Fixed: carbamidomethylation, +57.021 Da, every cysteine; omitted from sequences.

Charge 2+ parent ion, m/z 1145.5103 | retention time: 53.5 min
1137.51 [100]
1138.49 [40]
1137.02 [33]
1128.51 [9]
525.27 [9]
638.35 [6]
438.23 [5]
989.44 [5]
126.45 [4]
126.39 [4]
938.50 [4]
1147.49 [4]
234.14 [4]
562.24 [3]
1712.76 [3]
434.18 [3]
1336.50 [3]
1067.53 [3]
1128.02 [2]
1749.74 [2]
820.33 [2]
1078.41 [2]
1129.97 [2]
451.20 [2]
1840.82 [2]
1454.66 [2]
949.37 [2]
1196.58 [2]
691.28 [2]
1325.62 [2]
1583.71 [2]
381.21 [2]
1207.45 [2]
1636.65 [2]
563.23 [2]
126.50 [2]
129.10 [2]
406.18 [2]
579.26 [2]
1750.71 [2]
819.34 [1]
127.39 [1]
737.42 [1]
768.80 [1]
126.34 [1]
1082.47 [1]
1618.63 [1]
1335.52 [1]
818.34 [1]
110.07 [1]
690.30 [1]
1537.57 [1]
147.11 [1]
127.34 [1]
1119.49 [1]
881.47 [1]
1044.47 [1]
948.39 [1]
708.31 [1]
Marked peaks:
ion	m/z
y1 +K	147.11
y2 +S	234.14
y3 +F	381.21
y4 +G	438.23
y5 +S	525.27
y6 +L	638.35
y7 +V	737.42
y9 +GS	881.47
y10 +G	938.50
y11 +E	1067.53
y12 +E	1196.58
y13 +E	1325.62
y14 +E	1454.66
y15 +E	1583.71
b4	451.20
b5 +Q	579.26
y1-H2O	129.10
b4-NH3	434.18
b5-NH3	562.24
b6-NH3	690.30
b7-NH3	819.34
b8-NH3	948.39
b11-NH3	1335.52
b14-NH3++	768.80
Imm-H	110.07
Peptide call: QGQHQQEEEEEGGSVLSGFSK (near certain, 99%)
Modified residues: none
Molecular formula: C94H144N28O39
Mass error: -3.7 ppm
Backbone bonds with an ion: 16 of 20
Observed mass: 2289.006 Da
Residues whose order the peaks leave open: Q1-H4, G13-S14

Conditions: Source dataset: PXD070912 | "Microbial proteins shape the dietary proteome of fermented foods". Experimental condition: material: tempeh; extract: SDS lysate, S-Trap tryptic peptides. The enzyme used for digestion was trypsin. The mass spectrometer used was Orbitrap Exploris 480, with HCD as the fragmentation method.